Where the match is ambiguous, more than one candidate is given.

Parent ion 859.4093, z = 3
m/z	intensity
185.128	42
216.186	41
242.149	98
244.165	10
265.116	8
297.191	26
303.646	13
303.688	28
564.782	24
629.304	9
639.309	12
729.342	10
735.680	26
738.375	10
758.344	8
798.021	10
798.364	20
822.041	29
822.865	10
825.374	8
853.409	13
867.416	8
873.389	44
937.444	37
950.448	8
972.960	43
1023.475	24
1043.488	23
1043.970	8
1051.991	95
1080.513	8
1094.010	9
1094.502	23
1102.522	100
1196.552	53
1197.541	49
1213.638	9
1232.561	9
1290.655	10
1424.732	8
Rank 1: LAGMTGTAKTEEEEFREIYNMR, probability 99%
Formula: C109H174N30O38S2 | Calculated mass: 2575.2047 Da | Mass error: +0.5 ppm | Share of listed intensity explained: 65% | Cleavages seen: 13 of 21 | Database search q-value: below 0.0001 | Protein: Protein translocase subunit SecA (secA, Q8DSF0) | Species: Streptococcus mutans | Precursor neutral mass: 2575.206 Da
Assigned peaks: 564.782 -> y8^2 | 629.304 -> y9^2 | 758.344 -> y11^2 | 822.865 -> y12^2 | 873.389 -> y13^2 | 937.444 -> y14^2 | 972.960 -> y15^2 | 1023.475 -> y16^2 | 1051.991 -> y17^2 | 1102.522 -> y18^2 | 1196.552 -> y20^2 | 185.128 -> b2 | 242.149 -> b3 | 798.364 -> b15^2 | 1043.488 -> y17-NH3^2 | 1094.010 -> y18-NH3^2 | 867.416 -> b16-H2O^2 | 853.409 -> p-H2O^3

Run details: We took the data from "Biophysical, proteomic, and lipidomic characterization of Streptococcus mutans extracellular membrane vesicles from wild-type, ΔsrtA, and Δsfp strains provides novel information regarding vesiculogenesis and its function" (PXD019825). organism=Streptococcus mutans serotype C. The protein sample was treated with trypsin for digestion. The mass spectrometer was Q Exactive HF.